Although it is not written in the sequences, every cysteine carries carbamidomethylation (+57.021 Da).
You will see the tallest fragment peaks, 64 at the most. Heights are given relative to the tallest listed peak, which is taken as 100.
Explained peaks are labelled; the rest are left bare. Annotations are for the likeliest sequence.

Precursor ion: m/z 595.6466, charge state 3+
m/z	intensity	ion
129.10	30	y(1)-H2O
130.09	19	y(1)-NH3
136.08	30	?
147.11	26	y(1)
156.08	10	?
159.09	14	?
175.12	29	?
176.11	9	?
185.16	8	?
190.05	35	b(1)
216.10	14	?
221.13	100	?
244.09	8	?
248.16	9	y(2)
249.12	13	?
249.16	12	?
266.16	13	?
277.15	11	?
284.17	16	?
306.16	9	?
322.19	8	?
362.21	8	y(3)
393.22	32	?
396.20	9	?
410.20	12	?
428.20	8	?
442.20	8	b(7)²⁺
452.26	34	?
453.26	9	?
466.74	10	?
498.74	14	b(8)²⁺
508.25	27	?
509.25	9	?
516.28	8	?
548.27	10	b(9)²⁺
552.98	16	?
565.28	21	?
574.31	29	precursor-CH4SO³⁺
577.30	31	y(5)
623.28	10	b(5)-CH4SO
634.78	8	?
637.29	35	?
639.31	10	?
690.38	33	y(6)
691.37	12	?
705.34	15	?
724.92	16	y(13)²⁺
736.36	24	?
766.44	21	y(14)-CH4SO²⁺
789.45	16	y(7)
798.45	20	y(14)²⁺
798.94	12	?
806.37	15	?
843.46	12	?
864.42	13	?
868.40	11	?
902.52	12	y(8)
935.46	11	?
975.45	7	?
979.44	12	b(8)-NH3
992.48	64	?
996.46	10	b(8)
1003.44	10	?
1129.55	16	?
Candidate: [Acetyl]-M[Oxidation]M[Oxidation]GHRPVLVLSQNTK - 0.99
Formula: C75H129N23O23S2
Calculated mass: 1783.9073 Da
Precursor mass error: +6.0 ppm
Explained intensity: 32%
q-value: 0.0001
Protein: T-complex protein 1 subunit gamma (CCT3, P49368)
Position in protein: 1-15
Taxon: Homo sapiens

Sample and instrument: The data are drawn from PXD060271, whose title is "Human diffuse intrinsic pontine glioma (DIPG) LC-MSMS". Biological source: Homo sapiens. Sample details: material: cells; extract: anti-Flag immunoprecipitation. The peptides result from digestion with trypsin. The mass spectrometer used was Q Exactive HF, with HCD as the fragmentation method.